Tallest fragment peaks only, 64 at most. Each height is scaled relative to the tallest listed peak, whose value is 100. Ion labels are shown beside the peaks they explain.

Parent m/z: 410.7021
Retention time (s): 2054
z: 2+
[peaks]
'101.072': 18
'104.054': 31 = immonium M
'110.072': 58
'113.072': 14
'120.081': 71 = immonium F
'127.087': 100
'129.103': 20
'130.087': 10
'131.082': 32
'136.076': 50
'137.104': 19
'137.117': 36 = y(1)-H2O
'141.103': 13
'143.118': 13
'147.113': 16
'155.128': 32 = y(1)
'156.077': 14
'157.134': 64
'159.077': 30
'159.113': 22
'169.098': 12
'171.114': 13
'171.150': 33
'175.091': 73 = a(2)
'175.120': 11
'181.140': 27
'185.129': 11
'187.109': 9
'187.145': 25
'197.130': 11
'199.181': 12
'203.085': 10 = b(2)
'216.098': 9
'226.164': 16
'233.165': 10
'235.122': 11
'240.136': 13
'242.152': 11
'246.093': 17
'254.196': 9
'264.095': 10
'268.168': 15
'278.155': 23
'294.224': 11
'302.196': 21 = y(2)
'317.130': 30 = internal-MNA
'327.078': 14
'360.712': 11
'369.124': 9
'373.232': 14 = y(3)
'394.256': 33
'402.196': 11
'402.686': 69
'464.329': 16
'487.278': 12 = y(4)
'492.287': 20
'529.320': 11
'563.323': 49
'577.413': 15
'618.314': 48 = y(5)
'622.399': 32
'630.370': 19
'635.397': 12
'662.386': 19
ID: AMMNAFK(+8), probability 0.85
Calculated mass: 819.3863 Da
Bonds covered: 5 of 6
Species: Homo sapiens

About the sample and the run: The sample was obtained from Homo sapiens. Experimental condition: strain: SNU-16; material: cells; health: stomach cancer; fraction: fraction 6. Digestion enzyme: trypsin. Instrument used: Q Exactive. Fragmentation used: HCD.